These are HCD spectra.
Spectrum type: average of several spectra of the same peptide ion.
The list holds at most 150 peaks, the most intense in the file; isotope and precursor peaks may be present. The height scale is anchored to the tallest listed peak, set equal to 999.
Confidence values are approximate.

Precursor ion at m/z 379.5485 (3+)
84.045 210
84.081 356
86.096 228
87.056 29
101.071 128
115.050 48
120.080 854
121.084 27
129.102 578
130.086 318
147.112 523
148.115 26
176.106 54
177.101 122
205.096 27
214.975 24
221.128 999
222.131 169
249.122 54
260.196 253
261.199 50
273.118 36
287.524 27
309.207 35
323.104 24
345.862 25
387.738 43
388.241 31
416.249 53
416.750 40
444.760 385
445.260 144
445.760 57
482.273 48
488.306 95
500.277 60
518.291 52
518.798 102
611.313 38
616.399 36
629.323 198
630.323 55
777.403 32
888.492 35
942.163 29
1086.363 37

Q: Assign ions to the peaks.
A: y_1 (147.112), y_2 (260.196), y_4 (488.306), y_5 (616.399), y_7(2+) (387.738), y_8(2+) (416.249), y_9(2+) (444.760), y_10(2+) (518.291), y_10(3+) (345.862), b_2 (249.122), y_1-18 (129.102), y_1-17 (130.086), a_2 (221.128), int GG-28 (87.056), int GG (115.050), int FG-28 (177.101), int FG (205.096), int GGGT (273.118), imm E-18 (84.045), imm K-17 (84.081), imm L/I (86.096), imm F (120.080), imm F isotope (121.084), y_1 isotope (148.115), a_2 isotope (222.131), y_2 isotope (261.199), y_7(2+) isotope (388.241), y_8(2+) isotope (416.750), y_9(2+) isotope (445.260), y_9(2+) 2nd isotope (445.760)

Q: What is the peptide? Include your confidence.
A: TFGGGTKVEIK (secure)